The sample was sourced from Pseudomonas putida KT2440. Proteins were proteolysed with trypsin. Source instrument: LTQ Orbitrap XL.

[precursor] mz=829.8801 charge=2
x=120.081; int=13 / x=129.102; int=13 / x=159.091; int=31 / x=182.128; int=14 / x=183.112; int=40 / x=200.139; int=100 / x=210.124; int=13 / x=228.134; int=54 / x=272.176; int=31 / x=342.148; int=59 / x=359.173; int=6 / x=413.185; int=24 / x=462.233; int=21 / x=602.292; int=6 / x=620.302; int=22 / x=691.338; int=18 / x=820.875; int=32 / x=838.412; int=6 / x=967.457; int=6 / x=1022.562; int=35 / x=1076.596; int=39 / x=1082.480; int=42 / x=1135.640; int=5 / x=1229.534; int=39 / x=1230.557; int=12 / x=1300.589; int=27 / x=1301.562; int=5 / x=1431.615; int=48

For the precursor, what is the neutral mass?
The neutral mass is 1657.746 Da, from (m/z − 1.00728) × 2.

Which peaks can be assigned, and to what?
- y3 +WEK, 462.233
- y5 +SA, 620.302
- y6 +A, 691.338
- y7 +F, 838.412
- y8 +E, 967.457
- y9 +D, 1082.480
- y10 +F, 1229.534
- y11 +A, 1300.589
- y12 +M, 1431.615
- b2 +QV, 228.134
- b3 +M, 359.173
- y1-H2O, 129.102
- y5-H2O, 602.292
- b2-H2O, 210.124
- b3-NH3, 342.148
- b4-NH3, 413.185
- a2, 200.139
- prec-H2O^2+, 820.875
- imm(F), 120.081
- imm(W), 159.091

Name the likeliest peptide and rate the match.
QVMAFDEFASAWEK
Match probability: 99%
Alternative assignments: -

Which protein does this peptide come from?
Peptidase C39 family protein (PP_2447, Q88K45), residues 183 to 196.